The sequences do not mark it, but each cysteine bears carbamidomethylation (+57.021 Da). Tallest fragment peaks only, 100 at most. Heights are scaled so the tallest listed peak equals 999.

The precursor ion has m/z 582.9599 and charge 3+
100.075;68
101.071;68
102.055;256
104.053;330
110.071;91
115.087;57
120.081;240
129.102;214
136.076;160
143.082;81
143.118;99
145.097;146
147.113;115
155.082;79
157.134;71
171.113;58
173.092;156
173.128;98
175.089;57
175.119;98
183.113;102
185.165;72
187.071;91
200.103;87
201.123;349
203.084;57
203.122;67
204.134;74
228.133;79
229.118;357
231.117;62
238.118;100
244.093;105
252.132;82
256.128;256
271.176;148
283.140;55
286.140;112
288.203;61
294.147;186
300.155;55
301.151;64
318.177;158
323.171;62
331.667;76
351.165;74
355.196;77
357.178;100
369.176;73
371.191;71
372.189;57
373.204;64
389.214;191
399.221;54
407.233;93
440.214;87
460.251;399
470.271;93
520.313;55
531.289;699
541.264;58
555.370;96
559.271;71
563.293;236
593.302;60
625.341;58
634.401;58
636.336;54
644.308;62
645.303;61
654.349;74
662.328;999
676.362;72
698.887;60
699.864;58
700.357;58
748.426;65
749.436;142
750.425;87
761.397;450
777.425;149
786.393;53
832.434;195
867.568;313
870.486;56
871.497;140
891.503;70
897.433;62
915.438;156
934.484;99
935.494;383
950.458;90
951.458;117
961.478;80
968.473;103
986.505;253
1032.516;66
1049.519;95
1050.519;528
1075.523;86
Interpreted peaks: {"y1": 147.113, "y2": 204.134, "y3": 318.177, "y4": 389.214, "y5": 460.251, "y6": 531.289, "y7": 662.328, "y7^2+": 331.667, "y8": 761.397, "y9": 832.434, "y10": 961.478, "y11": 1075.523, "b2": 173.092, "b4": 373.204, "b6": 559.271, "b8": 786.393, "b9": 915.438, "y1-18": 129.102, "y3-17": 301.151, "y4-17": 372.189, "y7-17": 645.303, "b2-18": 155.082, "b3-18": 256.128, "b4-18": 355.196, "b6-18": 541.264, "b7-18": 654.349, "b9-18": 897.433, "b10-18": 968.473, "a2": 145.097, "GEI internal": 300.155, "EIN internal": 357.178, "VGEI internal": 399.221, "immonium E": 102.055, "immonium M": 104.053}
ID: ATTVGEINEAVMAAANGK (almost certain)
Calculated monoisotopic mass: 1745.8618 Da | Explained intensity: 45% | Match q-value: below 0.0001 | Organism: Rhizobium johnstonii | Measured neutral mass: 1745.858 Da
Apparently also in the isolation window: IDGEDLLIM[Oxidation]K (2+, m/z 581.80): b2 229.118, b3 286.140, y2 294.147, y3 407.233, y4 520.313, y6 748.426, y8 934.484, y9 1049.519

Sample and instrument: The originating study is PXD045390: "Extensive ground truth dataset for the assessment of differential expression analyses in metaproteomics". The enzyme used for digestion was trypsin. Mass spectrometer Orbitrap Exploris 480, fragmentation HCD.